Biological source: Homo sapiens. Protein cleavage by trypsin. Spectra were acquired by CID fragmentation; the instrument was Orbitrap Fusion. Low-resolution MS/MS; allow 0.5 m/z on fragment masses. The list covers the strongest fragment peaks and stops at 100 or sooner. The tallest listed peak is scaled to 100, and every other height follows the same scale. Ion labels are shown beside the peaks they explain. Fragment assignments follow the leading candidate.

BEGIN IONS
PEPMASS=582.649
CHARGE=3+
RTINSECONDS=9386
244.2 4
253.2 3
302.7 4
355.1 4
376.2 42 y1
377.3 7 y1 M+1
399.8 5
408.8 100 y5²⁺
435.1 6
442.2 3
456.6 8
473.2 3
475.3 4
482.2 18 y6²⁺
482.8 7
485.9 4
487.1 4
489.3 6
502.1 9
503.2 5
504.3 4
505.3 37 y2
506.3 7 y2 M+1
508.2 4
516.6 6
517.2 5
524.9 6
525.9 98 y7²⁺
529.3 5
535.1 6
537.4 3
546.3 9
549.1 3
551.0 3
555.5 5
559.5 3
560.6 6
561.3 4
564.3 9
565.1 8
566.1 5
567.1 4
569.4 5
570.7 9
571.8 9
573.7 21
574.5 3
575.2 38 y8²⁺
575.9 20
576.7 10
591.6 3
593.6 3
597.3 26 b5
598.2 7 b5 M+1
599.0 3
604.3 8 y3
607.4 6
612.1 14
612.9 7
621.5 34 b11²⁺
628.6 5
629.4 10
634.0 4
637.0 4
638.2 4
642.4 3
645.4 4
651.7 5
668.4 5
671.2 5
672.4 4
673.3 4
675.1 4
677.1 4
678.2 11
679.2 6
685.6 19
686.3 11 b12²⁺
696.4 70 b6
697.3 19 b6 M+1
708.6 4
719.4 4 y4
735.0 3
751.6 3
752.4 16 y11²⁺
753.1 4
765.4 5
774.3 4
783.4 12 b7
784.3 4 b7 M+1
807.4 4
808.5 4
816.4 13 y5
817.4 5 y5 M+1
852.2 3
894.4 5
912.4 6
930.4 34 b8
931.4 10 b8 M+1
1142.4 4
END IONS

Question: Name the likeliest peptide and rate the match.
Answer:
#1 ELPAWVSFPDVEK[TMT6plex] - 0.99